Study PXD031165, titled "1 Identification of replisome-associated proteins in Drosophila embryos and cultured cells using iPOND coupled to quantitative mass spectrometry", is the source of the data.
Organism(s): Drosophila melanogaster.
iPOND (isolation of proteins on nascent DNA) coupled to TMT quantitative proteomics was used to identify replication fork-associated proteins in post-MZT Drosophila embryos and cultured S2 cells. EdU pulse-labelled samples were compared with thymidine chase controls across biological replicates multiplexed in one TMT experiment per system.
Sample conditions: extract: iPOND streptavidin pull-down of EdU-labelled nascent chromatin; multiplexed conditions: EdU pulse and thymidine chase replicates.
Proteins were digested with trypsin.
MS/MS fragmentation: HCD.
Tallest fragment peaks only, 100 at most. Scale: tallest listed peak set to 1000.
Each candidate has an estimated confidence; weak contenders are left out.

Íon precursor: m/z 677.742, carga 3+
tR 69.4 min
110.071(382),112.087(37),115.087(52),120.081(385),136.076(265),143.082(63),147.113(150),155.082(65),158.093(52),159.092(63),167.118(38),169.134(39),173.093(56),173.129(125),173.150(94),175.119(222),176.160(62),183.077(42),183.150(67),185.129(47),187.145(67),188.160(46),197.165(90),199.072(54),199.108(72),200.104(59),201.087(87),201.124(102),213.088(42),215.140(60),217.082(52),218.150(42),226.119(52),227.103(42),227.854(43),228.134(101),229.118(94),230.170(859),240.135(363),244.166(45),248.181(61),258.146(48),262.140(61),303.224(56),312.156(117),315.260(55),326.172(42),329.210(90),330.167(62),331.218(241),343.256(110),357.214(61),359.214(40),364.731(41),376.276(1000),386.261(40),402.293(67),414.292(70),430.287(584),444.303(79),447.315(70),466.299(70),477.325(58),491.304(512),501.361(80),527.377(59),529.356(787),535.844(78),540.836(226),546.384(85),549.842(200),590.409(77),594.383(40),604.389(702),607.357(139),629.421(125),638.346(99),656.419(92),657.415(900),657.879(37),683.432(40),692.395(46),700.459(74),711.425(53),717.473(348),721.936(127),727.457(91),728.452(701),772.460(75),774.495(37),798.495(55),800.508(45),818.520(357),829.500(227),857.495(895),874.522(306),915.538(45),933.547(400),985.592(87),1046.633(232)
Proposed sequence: TVVQAEK[+229.1629]LDTLLDK[+229.1629]
Estimated confidence: 0.99
PTMs: a TMT 6/10/11-plex tag on K7 and a TMT 6/10/11-plex tag on K14; Formula: C85[13C]8H161N19[15N]2O28; Calculated mass: 2030.2029 Da; Intensity explained: 34%; Cleavages seen: 8 of 13; Taxon: Drosophila melanogaster; Observed mass: 2030.204 Da; Order taken from the database: T1-V2, V3-K7
Annotation: 376.276 is y1; 491.304 is y2; 604.389 is y3; 717.473 is y4; 818.520 is y5; 933.547 is y6; 1046.633 is y7; 201.124 is b2; 985.592 is b7; 549.842 is b8^2; 607.357 is b9^2; 657.879 is b10^2; 800.508 is y5-18; 915.538 is y6-18; 540.836 is b8-18^2; 173.129 is a2; 312.156 is internal LDT-18; 330.167 is internal LDT; 230.170 is tag ion